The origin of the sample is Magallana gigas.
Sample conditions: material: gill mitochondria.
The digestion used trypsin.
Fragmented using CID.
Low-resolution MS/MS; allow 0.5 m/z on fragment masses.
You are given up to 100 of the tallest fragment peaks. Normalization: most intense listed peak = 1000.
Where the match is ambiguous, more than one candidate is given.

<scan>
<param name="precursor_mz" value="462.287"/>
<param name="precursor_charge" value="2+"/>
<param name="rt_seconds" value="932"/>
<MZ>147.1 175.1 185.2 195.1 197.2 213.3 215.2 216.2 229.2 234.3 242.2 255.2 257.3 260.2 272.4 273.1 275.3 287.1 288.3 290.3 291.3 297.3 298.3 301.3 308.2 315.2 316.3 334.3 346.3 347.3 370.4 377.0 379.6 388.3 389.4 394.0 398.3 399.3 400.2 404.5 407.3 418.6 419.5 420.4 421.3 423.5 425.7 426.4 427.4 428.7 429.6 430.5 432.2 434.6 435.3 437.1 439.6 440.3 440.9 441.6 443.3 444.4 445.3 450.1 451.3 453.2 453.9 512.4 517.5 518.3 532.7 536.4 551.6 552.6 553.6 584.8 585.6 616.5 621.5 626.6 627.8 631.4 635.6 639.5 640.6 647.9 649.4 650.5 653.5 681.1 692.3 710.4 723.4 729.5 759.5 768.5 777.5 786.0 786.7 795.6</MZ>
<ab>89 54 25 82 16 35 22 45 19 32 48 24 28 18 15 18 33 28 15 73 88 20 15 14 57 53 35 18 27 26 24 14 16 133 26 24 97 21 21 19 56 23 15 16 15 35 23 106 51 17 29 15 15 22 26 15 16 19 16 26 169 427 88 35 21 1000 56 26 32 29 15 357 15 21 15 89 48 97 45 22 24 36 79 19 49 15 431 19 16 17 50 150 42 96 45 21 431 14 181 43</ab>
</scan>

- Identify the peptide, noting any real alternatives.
  HGLVEIKK
Assignment confidence: confident, 99%
Lower-ranked matches: none in contention

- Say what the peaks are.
  y1 at 147.1 | b2 at 195.1 | y2-H2O at 257.3 | y2 at 275.3 | b3 at 308.2 | y3 at 388.3 | y3 13C at 389.4 | b4 at 407.3 | precursor-H2O++ at 453.2 | b5 at 536.4 | y5 at 616.5 | a6 at 621.5 | b6-H2O at 631.4 | b6 at 649.4 | b6 13C at 650.5 | y6 at 729.5 | b7-H2O at 759.5 | b7 at 777.5 | y7 at 786.7

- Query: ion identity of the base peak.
  For m/z 453.2, the assignment is precursor-H2O++: the whole peptide after loss of water.

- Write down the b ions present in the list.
  b2, b3, b4, b5, b6 and b7.